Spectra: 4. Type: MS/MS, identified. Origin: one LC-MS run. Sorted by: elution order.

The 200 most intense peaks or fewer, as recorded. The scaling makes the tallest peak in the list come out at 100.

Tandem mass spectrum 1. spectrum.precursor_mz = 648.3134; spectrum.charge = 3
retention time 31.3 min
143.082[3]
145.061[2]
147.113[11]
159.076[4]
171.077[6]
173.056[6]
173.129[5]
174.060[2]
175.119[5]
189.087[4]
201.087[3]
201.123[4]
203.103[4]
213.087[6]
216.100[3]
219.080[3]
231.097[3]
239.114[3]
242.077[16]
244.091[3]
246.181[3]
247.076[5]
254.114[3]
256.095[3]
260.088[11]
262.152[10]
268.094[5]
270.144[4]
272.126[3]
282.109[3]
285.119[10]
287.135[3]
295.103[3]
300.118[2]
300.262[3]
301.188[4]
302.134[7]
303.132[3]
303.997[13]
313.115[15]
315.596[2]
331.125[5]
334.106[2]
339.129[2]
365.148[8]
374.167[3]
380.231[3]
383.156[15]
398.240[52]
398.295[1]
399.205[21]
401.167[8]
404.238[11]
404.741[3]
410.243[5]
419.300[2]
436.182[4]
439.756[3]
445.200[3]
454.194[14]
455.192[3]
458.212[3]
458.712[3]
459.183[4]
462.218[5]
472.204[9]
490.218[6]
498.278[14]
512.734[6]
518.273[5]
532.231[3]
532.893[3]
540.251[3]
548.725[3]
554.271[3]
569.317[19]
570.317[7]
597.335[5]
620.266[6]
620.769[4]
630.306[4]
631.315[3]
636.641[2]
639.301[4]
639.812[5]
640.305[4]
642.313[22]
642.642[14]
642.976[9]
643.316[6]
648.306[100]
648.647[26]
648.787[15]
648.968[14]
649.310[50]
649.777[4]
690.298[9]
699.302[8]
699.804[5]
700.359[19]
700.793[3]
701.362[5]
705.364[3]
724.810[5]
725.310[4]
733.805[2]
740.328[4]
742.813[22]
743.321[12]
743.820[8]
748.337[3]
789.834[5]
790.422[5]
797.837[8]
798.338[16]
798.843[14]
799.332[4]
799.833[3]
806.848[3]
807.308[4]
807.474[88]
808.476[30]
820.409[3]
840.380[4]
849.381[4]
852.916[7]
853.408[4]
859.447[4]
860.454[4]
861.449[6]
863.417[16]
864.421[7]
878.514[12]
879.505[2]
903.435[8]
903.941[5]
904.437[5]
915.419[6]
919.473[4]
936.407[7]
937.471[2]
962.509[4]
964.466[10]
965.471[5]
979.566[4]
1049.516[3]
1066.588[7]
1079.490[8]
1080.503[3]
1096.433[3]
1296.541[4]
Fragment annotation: y1 +K (147.113), y2 +V (246.181), y6 (705.364), y7 +D (820.409), y8 +V (919.473), y14^2 (852.916), y15^2 +T (903.435), b2 +HT (239.114), b6 (740.328), b8^2 +FH (512.734), b12^2 (748.337), b14^2 +TT (849.381), b14-18^2 (840.380), p-18^3 (642.313), p-18^3 iso1 (642.642), p-18^3 iso2 (642.976), p-18^3 iso3 (643.316), y15^2 iso1 (903.941), y15^2 iso2 (904.437)
Best match: HTTERDFHVDEQTTVK
Posterior probability: 0.90
Further peaks fit a co-eluting peptide: GDSAQSTGC(+57.02)DTYMAVHSR, 3+, precursor 648.27. Ions: b2 (173.056), y1 (175.119), b3 (260.088), y2 (262.152), b4 (331.125), b5 (459.183), y4 (498.278), y5 (569.317), y6 (700.359), y7 (863.417), y8 (964.466), y9 (1079.490), y11 (1296.541)

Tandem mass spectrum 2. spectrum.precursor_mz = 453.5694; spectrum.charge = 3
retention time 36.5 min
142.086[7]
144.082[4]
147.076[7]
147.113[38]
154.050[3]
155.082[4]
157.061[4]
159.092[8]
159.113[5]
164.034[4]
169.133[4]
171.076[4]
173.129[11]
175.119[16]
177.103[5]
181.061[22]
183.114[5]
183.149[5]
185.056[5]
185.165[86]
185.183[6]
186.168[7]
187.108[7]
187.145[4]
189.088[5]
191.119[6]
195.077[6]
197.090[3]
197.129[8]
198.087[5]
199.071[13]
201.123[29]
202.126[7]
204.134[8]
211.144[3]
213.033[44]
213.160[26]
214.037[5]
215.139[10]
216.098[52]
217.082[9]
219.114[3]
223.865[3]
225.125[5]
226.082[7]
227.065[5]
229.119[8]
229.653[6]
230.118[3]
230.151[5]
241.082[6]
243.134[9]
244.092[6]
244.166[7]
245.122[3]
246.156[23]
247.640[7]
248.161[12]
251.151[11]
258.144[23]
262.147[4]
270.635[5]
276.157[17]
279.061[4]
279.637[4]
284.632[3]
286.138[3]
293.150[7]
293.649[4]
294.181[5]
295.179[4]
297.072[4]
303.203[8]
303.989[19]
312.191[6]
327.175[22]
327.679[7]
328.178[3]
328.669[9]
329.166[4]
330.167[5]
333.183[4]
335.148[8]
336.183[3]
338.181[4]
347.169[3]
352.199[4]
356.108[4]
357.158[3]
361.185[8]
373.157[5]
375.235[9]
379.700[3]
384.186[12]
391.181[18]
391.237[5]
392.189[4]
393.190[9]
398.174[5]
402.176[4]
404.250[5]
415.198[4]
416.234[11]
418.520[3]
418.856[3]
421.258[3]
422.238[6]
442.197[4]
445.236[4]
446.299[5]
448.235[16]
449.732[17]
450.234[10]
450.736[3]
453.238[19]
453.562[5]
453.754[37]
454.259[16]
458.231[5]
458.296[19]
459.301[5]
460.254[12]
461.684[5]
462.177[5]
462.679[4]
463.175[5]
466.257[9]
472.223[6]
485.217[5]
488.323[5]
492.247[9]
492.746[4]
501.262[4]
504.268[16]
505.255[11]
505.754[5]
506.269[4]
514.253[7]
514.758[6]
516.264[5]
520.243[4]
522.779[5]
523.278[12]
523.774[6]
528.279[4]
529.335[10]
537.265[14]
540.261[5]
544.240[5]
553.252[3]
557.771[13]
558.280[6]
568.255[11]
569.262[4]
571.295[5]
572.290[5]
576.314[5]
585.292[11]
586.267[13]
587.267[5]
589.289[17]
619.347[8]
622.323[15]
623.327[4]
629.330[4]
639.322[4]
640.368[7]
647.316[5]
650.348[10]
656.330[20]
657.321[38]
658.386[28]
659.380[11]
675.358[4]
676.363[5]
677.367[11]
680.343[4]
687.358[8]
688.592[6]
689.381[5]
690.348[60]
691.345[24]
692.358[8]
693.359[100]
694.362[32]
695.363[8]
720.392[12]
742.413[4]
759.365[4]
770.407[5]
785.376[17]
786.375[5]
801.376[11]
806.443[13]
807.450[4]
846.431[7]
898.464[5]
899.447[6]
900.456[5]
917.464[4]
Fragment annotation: y1 +R (175.119), y2 +A (246.156), y3 +D (361.185), y4 +V (460.254), y5 +E (589.289), b4 (528.279), b5 +E (657.321), b5^2 (329.166), b6 +I (770.407), b7 +E (899.447), y8-17^2 (472.223), b3-18^2 (191.119), a6 (742.413), b7 iso1 (900.456)
Best match: IREEEIEVDAR
Posterior probability: 0.90
Further peaks fit a co-eluting peptide: NESELEAHLC(+57.02)R, 3+, precursor 453.21. Ions: b2 (244.092), y2 (335.148), y3 (448.235), y4 (585.292), y5 (656.330), y6 (785.376)

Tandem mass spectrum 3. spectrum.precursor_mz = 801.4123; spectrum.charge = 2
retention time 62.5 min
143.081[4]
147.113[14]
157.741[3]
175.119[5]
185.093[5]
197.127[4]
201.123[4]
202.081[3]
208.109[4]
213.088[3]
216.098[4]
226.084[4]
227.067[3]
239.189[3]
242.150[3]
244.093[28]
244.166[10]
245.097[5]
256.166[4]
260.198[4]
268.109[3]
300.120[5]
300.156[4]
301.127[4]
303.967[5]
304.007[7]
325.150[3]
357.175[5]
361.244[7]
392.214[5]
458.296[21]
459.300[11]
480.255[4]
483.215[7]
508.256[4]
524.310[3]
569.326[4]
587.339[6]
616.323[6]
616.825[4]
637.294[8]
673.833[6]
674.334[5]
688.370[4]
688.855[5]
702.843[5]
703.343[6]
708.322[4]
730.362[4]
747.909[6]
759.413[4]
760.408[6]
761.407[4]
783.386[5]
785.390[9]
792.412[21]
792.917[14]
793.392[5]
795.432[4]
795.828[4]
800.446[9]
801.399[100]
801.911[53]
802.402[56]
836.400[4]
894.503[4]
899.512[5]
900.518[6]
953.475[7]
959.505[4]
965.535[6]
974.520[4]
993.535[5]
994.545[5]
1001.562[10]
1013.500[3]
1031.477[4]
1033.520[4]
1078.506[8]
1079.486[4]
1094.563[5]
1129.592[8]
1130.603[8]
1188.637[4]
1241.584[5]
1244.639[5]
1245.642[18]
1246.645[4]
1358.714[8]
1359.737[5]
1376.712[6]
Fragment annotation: y1 +K (147.113), y2 +L (260.198), y3 +T (361.244), y4 +Y (524.310), y7 +QEL (894.503), y8 +A (965.535), y9 +E (1094.563), y10^2 +H (616.323), y11^2 +D (673.833), y12^2 +L (730.362), b2 +AA (143.081), b3 +L (256.166), b5 +DH (508.256), b6 +E (637.294), b7 +A (708.322), b8 +Q (836.400), b9^2 +E (483.215), b10 +L (1078.506), b11 +Y (1241.584), a5 (480.255), p-18^2 (792.412), internal ALD (300.156), y10^2 iso1 (616.825), y11^2 iso1 (674.334), p-18^2 iso1 (792.917)
Best match: AALDHEAQELYTLK
Posterior probability: 0.99

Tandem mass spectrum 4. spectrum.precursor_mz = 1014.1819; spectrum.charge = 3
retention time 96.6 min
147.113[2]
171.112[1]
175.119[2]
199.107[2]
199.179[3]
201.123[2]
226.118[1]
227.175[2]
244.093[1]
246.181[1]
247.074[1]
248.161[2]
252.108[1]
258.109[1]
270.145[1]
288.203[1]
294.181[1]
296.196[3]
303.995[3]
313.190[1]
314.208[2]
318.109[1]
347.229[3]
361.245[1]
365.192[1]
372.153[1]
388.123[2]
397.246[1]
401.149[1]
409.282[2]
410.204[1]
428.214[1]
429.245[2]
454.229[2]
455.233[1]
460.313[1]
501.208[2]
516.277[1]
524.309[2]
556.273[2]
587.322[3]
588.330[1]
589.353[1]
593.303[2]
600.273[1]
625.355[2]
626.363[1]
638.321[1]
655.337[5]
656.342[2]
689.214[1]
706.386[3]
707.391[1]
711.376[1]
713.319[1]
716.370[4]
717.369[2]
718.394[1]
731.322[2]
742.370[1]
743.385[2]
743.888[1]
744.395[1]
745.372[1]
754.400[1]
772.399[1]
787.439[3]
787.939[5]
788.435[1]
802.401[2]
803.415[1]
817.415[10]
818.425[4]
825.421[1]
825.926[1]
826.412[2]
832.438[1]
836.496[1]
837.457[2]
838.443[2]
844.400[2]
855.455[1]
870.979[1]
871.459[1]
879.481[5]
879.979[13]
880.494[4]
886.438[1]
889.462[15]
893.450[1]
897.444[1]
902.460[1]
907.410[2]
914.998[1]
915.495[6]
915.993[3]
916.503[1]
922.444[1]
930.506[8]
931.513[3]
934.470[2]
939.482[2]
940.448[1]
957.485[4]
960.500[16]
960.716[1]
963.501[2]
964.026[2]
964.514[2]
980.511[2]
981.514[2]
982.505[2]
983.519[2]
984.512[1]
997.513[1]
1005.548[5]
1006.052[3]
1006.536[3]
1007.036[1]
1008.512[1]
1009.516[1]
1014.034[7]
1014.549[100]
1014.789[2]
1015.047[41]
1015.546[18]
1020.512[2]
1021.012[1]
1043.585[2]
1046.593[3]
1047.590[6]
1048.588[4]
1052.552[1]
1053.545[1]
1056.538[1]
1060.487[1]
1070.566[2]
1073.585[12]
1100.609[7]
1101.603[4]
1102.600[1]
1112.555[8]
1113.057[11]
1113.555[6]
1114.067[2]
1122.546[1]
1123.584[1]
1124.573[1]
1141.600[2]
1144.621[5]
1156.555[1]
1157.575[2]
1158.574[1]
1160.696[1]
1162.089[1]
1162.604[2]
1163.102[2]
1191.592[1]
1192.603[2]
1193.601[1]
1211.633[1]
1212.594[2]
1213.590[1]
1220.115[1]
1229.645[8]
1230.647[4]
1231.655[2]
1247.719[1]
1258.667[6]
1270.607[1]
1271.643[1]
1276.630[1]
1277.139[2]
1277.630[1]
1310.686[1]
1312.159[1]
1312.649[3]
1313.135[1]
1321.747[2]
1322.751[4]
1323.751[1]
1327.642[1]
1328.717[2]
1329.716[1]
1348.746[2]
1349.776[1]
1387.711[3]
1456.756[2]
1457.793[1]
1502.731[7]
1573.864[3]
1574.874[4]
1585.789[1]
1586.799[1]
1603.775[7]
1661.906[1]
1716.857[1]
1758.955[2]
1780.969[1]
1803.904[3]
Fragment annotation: y1 +R (175.119), y2 +L (288.203), y5 +NNA (587.322), y6 +E (716.370), y7 +T (817.415), y8 +L (930.506), y9 +L (1043.585), y10 +G (1100.609), y11 +E (1229.645), y12 +V (1328.717), y13 +Q (1456.756), b3 +ALQ (313.190), b4 +D (428.214), b5 +Q (556.273), b6 +V (655.337), b7 +S (742.370), b8 +L (855.455), b9 +Q (983.519), b11 +SA (1141.600), b13 +DA (1327.642), y11-18 (1211.633), y19-18^2 (1020.512), b4-18 (410.204), b6-17 (638.321), b8-18 (837.457), b8-17 (838.443), b10-18 (1052.552), b11-18 (1123.584), b11-17 (1124.573), p-17^3 (1008.512), internal ADA (258.109), internal QDQ (372.153), y5 iso1 (588.330), b6 iso1 (656.342), y6 iso1 (717.369), y7 iso1 (818.425), y8 iso1 (931.513), y19-18^2 iso1 (1021.012), y10 iso1 (1101.603), y10 iso2 (1102.600), y11 iso1 (1230.647), y11 iso2 (1231.655), y12 iso1 (1329.716)
Best match: ALQDQVSLQSADAQEQVEGLLTENNALR
Posterior probability: 0.99
Further peaks fit a co-eluting peptide: TPAPSPQTSLPNPITYLTK, 2+, precursor 1013.55. Ions: y1 (147.113), b2 (199.107), y2 (248.161), b3 (270.145), y3 (361.245), b5 (454.229), y4 (524.309), y5 (625.355), b10 (980.511), y9 (1046.593)

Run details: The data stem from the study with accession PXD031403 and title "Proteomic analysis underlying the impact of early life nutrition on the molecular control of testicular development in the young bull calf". Sample from Bos taurus. Holstein bull calves were fed a high or moderate plane of nutrition for the first 12 weeks of life. Testes parenchyma proteomes were compared to see how early life nutrition affects testicular development. The sample: material: testes parenchyma. Peptides were generated by digestion with trypsin. Spectra were recorded on Q Exactive using HCD fragmentation.